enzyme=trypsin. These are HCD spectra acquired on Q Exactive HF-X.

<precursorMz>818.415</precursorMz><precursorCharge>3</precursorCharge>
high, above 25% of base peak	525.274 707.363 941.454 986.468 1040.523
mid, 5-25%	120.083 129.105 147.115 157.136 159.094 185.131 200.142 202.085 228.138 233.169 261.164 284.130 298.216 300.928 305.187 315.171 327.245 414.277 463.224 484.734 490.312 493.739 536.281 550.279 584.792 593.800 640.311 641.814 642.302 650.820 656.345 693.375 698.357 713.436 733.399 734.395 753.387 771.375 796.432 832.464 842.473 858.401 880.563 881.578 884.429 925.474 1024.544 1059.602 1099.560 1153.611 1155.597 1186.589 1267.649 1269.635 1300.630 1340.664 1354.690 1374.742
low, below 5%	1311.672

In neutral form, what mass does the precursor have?
In daltons, 2452.223, from (m/z − 1.00728) × 3.

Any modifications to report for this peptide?
Yes, report deamidation on N7.

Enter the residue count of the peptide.
Residue count: 23.

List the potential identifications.
ALGREEN[Deamidated]SQISNLVGMLDGYSAK (confidence 99%)

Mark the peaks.
129.105 is y1-H2O, 147.115 is y1, 157.136 is a2, 185.131 is b2, 200.142 is y2-H2O, 202.085 is int. SN, 228.138 is int. NL, 305.187 is y3, 315.171 is int. ISN, 484.734 is b9-H2O++, 493.739 is b9++, 525.274 is y5, 550.279 is b10++, 584.792 is b11-H2O++, 593.800 is b11++, 641.814 is b12-H2O++, 642.302 is b12-NH3++, 650.820 is b12++, 656.345 is b6, 698.357 is b13-H2O++, 707.363 is b13++, 734.395 is y14++, 753.387 is y7, 771.375 is b7, 858.401 is b8, 884.429 is y8, 941.454 is y9, 986.468 is b9, 1040.523 is y10, 1099.560 is b10, 1153.611 is y11, 1186.589 is b11, 1267.649 is y12, 1300.630 is b12, 1354.690 is y13